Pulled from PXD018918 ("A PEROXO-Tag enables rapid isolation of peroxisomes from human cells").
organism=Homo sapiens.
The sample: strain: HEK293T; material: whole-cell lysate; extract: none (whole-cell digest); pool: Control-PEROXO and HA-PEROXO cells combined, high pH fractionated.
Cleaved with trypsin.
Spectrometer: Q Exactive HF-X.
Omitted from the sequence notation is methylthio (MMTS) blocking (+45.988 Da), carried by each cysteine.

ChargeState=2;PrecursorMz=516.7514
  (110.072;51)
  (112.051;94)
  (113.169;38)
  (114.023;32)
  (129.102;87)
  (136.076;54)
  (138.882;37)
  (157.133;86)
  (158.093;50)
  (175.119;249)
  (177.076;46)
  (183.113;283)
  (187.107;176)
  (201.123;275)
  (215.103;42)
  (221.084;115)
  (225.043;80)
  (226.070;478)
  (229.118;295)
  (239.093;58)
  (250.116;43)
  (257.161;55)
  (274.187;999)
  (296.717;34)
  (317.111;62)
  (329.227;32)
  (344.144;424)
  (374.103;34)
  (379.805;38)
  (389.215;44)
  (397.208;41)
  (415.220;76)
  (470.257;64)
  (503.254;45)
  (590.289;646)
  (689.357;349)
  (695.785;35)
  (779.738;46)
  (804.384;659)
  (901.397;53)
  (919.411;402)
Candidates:
1. LDDVSNDVR (0.99)
Error: -0.1 ppm
Intensity explained: 71%
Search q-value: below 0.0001
Protein: Dynein axonemal assembly factor 5 (DNAAF5, Q86Y56)
Observed mass: 1031.488 Da
Order not shown by the fragments: none
Interpreted peaks: 158.09 y1-NH3, 175.12 y1, 187.11 int VS, 201.12 a2, 215.10 int DV, 229.12 b2, 257.16 y2-NH3, 274.19 y2, 317.11 int SND, 344.14 b3, 389.22 y3, 503.25 y4, 590.29 y5, 689.36 y6, 804.38 y7, 901.40 y8-H2O, 919.41 y8